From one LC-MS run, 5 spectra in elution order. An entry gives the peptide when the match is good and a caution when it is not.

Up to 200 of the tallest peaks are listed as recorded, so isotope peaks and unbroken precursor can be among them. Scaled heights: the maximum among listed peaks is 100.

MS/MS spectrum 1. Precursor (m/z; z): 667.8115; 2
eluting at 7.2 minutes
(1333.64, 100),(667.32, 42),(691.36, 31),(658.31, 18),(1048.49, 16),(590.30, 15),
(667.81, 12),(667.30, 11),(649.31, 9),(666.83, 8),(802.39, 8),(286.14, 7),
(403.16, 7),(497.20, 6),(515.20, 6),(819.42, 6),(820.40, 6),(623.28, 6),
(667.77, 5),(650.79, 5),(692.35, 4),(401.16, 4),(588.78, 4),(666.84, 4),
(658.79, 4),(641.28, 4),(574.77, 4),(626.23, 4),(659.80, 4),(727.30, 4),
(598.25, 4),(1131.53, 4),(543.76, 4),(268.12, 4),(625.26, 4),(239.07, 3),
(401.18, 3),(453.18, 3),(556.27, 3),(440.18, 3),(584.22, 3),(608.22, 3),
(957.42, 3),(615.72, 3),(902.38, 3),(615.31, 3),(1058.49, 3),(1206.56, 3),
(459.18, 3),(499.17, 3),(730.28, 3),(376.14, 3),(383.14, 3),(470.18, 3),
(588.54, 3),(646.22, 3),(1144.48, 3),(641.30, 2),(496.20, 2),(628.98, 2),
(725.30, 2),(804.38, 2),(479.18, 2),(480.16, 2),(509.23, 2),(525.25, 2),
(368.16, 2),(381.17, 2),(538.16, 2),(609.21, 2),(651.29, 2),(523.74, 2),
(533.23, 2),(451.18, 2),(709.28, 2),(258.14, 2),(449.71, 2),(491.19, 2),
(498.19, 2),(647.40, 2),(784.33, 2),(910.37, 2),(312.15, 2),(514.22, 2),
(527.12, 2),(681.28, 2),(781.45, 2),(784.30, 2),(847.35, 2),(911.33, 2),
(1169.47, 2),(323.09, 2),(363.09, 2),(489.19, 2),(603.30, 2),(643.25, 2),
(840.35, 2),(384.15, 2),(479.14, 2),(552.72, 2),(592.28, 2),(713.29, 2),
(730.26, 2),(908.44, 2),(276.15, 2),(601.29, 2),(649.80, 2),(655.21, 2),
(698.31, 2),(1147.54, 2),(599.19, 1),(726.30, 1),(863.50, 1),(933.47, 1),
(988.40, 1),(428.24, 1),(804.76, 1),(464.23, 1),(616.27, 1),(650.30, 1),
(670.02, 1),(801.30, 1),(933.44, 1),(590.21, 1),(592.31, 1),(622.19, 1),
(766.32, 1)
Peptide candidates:
1. EGVDNQTGGSIEK as its M+1 isotope [99%]
Bond coverage: 7 of 12 | Observed mass: 1333.608 Da (M+1 peak)
Fragment assignments: 691.36 = y7 | 658.31 = parent-H2O++ | 1048.49 = y10 | 590.30 = y6 | 802.39 = y8-NH3 | 286.14 = b3 | 497.20 = b5-H2O | 515.20 = b5 | 819.42 = y8 | 401.16 = b4 | 658.79 = parent-NH3++ | 626.23 = b6-NH3 | 625.26 = b6-H2O | 459.18 = int DNQT | 498.19 = b5-NH3 | 784.30 = b8-NH3 | 643.25 = b6 | 840.35 = b9-H2O | 276.15 = y2 | 1147.54 = y11 | 933.47 = y9

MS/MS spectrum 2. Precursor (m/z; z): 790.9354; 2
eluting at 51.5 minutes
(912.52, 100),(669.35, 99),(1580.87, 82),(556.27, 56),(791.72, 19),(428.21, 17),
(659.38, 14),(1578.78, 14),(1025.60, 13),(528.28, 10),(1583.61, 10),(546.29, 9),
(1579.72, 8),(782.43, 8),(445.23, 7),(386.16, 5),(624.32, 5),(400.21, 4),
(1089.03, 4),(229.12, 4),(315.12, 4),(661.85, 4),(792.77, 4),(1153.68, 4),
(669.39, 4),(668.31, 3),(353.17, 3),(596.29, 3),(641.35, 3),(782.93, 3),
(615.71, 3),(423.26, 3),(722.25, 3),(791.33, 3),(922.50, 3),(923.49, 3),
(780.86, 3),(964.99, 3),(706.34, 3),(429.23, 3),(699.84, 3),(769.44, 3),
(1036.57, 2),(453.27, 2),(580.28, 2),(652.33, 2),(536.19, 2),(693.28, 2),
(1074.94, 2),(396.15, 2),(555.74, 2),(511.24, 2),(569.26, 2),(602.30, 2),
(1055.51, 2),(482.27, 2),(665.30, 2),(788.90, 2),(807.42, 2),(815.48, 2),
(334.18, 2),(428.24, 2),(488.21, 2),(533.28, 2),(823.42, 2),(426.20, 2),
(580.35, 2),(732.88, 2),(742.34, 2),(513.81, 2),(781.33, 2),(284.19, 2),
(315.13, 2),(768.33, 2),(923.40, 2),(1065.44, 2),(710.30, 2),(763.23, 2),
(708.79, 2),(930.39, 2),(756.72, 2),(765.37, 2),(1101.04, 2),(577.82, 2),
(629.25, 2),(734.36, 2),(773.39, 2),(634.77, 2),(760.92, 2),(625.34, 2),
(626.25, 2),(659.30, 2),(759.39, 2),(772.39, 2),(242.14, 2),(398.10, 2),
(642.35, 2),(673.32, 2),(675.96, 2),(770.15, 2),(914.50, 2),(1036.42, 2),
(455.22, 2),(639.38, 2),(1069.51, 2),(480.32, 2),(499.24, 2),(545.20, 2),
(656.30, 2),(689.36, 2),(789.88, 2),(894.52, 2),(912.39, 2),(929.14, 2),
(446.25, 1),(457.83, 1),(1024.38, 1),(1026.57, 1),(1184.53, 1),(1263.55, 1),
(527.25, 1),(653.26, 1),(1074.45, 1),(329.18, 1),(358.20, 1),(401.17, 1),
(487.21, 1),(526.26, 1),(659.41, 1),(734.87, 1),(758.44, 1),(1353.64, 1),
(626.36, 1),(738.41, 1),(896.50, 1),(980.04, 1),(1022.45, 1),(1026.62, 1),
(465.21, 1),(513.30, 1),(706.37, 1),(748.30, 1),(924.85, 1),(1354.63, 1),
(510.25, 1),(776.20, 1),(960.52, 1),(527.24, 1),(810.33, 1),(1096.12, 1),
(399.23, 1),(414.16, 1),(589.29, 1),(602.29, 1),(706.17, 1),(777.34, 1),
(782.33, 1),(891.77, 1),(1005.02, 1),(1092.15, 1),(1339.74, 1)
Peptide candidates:
1. (+57.02)-IAGEQLPGVINVSAR [75%]
Observed mass: 1579.856 Da
Fragment assignments: 912.52 = y9 | 669.35 = b6 | 1580.87 = parent | 556.27 = b5 | 428.21 = b4 | 659.38 = y6 | 1025.60 = y10 | 528.28 = y5-H2O | 546.29 = y5 | 782.43 = parent-NH3++ | 400.21 = a4 | 661.85 = y13-NH3++ | 1153.68 = y11 | 782.93 = parent-NH3++ iso1 | 922.50 = b9 | 923.49 = b9 iso1 | 652.33 = b6-NH3 | 815.48 = y8 | 823.42 = b8 | 315.13 = int GEQ | 242.14 = b2 | 894.52 = y9-H2O | 758.44 = y7 | 513.30 = y10++ | 399.23 = y8-H2O++ | 1339.74 = y13

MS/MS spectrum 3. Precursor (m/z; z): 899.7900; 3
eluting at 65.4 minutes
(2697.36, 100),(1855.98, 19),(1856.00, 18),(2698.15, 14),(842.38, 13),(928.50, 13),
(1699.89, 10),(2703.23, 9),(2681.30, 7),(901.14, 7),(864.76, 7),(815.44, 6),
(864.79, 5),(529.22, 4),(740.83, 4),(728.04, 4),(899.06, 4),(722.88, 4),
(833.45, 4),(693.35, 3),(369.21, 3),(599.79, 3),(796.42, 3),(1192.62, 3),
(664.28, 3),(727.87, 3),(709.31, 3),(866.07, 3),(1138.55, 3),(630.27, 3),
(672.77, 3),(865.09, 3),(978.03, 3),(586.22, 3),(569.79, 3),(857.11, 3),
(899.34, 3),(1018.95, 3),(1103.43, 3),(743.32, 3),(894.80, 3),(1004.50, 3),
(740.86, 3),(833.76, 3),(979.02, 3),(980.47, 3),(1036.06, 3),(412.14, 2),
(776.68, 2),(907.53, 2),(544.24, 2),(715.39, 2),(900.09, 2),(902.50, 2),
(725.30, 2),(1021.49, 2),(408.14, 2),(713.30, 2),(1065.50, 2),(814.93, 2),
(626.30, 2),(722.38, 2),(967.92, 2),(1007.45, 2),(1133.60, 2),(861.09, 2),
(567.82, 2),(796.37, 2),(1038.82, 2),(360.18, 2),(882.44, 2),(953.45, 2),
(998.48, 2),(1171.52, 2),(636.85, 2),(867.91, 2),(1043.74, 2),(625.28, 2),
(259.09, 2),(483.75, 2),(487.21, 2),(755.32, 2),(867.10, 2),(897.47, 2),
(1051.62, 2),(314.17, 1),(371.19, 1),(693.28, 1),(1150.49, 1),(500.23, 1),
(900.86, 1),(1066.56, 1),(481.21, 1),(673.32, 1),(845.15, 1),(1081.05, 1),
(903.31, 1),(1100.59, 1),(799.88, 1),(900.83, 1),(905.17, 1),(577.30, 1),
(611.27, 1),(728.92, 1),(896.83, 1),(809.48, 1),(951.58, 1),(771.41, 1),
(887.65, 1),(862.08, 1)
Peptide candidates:
1. EALGEENVGVAALPTINIGGKDC(+57.02)Q(+0.98)LK [70%]
2. EALGEENVGVAALPTIN(+0.98)IGGKDC(+57.02)QLK [10%]
The doubt is over which residue is modified.
Observed mass: 2696.348 Da
Fragment assignments under the best match: 2697.36 = parent | 1856.00 = y18 | 842.38 = b8 | 928.50 = y18++ | 1699.89 = y16 | 722.88 = y13++ | 1192.62 = y23++ | 664.28 = y5 | 978.03 = y19++ | 743.32 = b7 | 980.47 = b10-H2O | 725.30 = b7-H2O | 814.93 = y15++ | 998.48 = b10 | 314.17 = b3 | 371.19 = b4 | 500.23 = b5 | 1066.56 = b22-NH3++ | 611.27 = b6-H2O

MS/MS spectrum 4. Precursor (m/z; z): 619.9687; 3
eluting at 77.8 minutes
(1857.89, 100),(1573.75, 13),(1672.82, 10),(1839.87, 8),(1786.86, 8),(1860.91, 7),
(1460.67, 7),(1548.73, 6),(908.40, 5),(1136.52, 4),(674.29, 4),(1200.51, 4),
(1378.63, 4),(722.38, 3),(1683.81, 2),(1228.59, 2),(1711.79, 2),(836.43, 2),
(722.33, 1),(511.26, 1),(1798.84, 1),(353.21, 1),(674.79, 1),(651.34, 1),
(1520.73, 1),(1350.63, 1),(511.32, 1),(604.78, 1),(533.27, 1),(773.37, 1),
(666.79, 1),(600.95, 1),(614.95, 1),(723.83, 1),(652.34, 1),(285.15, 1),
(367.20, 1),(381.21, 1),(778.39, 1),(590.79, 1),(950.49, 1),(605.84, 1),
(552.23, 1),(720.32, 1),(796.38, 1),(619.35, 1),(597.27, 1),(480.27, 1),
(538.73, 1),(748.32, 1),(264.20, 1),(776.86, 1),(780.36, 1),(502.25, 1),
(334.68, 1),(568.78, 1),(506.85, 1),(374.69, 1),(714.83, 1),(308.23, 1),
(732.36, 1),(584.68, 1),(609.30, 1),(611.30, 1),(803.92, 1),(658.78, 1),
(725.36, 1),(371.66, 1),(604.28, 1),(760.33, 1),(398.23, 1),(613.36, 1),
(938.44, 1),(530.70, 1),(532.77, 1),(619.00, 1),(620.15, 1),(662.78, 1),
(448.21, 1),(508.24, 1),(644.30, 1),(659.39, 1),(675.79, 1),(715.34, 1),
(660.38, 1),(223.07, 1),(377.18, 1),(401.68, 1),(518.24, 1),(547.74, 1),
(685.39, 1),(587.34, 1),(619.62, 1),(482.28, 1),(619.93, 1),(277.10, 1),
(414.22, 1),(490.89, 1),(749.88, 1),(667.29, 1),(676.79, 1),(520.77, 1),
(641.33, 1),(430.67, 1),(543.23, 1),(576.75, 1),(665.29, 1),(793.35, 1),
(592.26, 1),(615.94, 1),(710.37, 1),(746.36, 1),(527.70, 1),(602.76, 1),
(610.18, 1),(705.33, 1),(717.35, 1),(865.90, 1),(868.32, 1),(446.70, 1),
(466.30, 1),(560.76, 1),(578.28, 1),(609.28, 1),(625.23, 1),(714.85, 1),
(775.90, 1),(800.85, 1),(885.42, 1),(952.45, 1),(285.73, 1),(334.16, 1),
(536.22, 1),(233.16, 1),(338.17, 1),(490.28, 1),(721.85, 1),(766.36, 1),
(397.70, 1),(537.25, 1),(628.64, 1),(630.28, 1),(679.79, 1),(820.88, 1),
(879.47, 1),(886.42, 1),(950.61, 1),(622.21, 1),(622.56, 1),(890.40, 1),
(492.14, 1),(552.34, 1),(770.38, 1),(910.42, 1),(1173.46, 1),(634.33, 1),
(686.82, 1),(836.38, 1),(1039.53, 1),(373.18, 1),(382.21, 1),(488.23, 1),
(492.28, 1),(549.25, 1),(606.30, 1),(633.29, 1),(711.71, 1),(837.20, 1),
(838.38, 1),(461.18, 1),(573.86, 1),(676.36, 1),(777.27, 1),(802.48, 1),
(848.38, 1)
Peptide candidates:
1. ANVLIFPDLDAGNIGYK and a calcium ion in place of two protons (+37.947 Da), position not fixed by the fragments [90%]
Observed mass: 1856.884 Da
Fragment assignments: 1857.89 = parent | 1573.75 = y14 | 1672.82 = y15 | 1786.86 = y16 | 1460.67 = y13 | 1548.73 = b15 | 908.40 = b8 | 1136.52 = b10 | 674.29 = y12++ | 1200.51 = y11 | 1378.63 = b13 | 722.38 = y7 | 1711.79 = b16 | 722.33 = y13-NH3++ | 674.79 = y12++ iso1 | 651.34 = y6 | 1520.73 = a15 | 1350.63 = a13 | 511.32 = b5 | 652.34 = y6 iso1 | 285.15 = b3 | 367.20 = y3 | 381.21 = b4-NH3 | 950.49 = y9 | 552.23 = y10++ | 480.27 = y4 | 543.23 = y10-H2O++ | 665.29 = y12-H2O++ | 885.42 = y16-NH3++ | 890.40 = b8-H2O | 382.21 = b4-NH3 iso1

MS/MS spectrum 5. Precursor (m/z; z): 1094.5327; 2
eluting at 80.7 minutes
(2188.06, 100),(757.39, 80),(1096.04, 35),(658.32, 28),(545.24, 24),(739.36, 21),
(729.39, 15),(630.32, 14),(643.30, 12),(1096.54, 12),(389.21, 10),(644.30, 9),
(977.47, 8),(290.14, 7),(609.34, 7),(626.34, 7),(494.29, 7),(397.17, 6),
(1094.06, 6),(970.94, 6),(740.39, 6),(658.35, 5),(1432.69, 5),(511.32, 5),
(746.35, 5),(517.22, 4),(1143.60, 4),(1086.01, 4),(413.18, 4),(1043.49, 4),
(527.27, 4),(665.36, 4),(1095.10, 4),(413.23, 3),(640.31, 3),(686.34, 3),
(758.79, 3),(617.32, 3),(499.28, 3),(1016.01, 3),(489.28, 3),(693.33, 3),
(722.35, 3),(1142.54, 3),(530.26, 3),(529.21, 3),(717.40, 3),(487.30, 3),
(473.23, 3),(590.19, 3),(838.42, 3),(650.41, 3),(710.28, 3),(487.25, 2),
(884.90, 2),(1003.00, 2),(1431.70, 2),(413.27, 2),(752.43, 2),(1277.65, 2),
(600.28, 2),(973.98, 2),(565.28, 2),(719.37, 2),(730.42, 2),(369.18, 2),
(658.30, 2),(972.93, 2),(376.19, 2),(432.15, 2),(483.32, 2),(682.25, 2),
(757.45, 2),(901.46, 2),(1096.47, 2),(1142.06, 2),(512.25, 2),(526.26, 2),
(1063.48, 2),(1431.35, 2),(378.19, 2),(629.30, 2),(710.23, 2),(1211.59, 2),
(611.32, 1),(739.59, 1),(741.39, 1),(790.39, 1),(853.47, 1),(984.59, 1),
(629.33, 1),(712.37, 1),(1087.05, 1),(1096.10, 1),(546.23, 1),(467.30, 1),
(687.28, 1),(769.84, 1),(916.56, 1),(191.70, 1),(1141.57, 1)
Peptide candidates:
1. MDQGLLVPDELTC(+57.02)DLVVDR [55%]
Observed mass: 2187.051 Da
Fragment assignments: 2188.06 = parent | 757.39 = b7 | 658.32 = b6 | 545.24 = b5 | 739.36 = b7-H2O | 729.39 = a7 | 630.32 = a6 | 389.21 = y3 | 977.47 = y8 | 290.14 = y2 | 1086.01 = parent-NH3++ | 640.31 = b6-H2O | 1431.70 = y12 | 432.15 = b4 | 1211.59 = b11

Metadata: Digestion enzyme: trypsin.